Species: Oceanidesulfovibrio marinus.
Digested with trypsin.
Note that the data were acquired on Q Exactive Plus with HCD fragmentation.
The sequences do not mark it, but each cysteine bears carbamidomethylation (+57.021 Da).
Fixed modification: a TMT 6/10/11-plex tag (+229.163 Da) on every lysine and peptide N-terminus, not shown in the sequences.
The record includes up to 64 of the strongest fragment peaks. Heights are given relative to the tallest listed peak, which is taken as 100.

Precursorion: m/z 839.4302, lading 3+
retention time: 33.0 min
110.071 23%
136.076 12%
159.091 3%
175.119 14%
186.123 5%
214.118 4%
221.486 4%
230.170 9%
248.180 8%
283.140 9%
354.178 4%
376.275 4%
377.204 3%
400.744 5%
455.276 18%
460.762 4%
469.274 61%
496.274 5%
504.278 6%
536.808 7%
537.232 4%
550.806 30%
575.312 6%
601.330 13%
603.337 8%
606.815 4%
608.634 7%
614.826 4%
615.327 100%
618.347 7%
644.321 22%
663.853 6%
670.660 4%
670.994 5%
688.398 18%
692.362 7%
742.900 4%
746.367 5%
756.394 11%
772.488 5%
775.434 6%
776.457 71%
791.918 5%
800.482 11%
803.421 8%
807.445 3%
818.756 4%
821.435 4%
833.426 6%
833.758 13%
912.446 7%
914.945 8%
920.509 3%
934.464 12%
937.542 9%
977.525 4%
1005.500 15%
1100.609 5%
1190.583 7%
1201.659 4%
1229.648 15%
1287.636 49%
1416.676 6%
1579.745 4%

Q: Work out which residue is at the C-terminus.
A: Arginine [R].

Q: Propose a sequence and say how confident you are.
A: RTEALHYEPGQAMDLASLER (99%)

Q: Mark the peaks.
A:
  175.119 y1 +R
  504.278 y4 +SLE
  575.312 y5 +A
  688.398 y6 +L
  803.421 y7 +D
  934.464 y8 +M
  1005.500 y9 +A
  1190.583 y11 +GQ
  1287.636 y12 +P
  644.321 y12++
  1416.676 y13 +E
  1579.745 y14 +Y
  800.482 b5
  400.744 b5++
  937.542 b6 +H
  469.274 b6++
  1100.609 b7 +Y
  550.806 b7++
  1229.648 b8 +E
  615.327 b8++
  663.853 b9++ +P
  692.362 b10++ +G
  756.394 b11++ +Q
  791.918 b12++ +A
  914.945 b14++ +MD
  920.509 b6-NH3
  460.762 b6-NH3++
  606.815 b8-NH3++
  772.488 a5
  1201.659 a8
  833.426 parent-H2O+++
  833.758 parent-NH3+++
  283.140 int PGQ
  354.178 int PGQA
  110.071 imm H
  136.076 imm Y
  230.170 intact tag

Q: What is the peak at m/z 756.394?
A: The identity of the m/z 756.394 peak is b11++: the first 11 residues (RTEALHYEPGQ), charge 2+.

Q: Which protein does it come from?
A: Alanine--glyoxylate aminotransferase family protein (E8L03_19255, A0ABX6NMI2), residues 111 to 130; it is shared, with other genes numbering 1.

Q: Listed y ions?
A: y1, y4, y5, y6, y7, y8, y9, y11, y12, y13 and y14.

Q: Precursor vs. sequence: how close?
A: Calculated m/z: 839.4303; error: -0.2 ppm.